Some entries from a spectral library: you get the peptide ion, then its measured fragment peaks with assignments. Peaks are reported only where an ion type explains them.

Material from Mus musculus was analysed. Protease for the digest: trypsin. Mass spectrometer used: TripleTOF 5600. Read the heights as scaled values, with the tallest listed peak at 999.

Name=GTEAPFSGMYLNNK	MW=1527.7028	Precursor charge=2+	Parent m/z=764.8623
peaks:
    [141.067,89] <b_2-H2O>
    [270.108,306] <b_3-H2O>
    [288.124,271] <b_3>
    [341.145,160] <b_4-H2O>
    [359.153,233] <b_4>
    [375.198,107] <y_3>
    [456.204,59] <b_5>
    [488.281,178] <y_4>
    [651.335,107] <y_5>
    [690.320,107] <b_7>
    [782.375,89] <y_6>
    [822.380,58] <y_7-NH3>
    [839.411,272] <y_7>
    [909.409,89] <y_8-NH3>
    [926.441,231] <y_8>
    [1056.474,71] <y_9-NH3>
    [1153.536,72] <y_10-NH3>
    [1170.565,999] <y_10>
    [1241.607,160] <y_11>
    [1370.640,36] <y_12>
    [1382.613,71] <b_13>
Confidence in the match: high, 99%